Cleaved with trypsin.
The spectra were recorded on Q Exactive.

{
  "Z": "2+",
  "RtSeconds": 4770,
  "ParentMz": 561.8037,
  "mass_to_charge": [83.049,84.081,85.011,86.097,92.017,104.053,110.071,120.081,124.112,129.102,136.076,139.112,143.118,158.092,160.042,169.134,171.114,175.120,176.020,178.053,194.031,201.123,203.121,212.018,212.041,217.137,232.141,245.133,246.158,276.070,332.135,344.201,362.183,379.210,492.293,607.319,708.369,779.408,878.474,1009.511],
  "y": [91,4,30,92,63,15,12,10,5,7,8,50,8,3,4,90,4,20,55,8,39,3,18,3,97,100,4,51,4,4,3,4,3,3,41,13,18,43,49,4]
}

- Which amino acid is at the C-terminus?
  Arginine, written R.

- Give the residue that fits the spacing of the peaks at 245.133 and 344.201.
  The step is 99.068; valine (V) has residue mass 99.068 and matches it.

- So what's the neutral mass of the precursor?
  Take the m/z, subtract 1.00728, multiply what remains by 2, and you get 1121.593 Da.

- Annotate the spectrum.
  86.097 [imm(L/I)], 104.053 [imm(M)], 120.081 [imm(F)], 143.118 [int(VA-CO)], 158.092 [y1-NH3], 171.114 [int(VA)], 175.120 [y1], 217.137 [a2], 232.141 [y2], 245.133 [b2], 344.201 [b3], 362.183 [y3-NH3], 379.210 [y3], 492.293 [y4], 607.319 [y5], 708.369 [y6], 779.408 [y7], 878.474 [y8], 1009.511 [y9]

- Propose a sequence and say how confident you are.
  IMVATDLFGR (near certain)

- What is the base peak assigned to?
  Ion: a2. m/z: 217.137. Corresponds to the first 2 residues (IM), charge 1+, minus CO.

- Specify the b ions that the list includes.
  b2 and b3.

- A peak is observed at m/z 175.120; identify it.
  m/z 175.120 = y1; the last residue (R), charge 1+.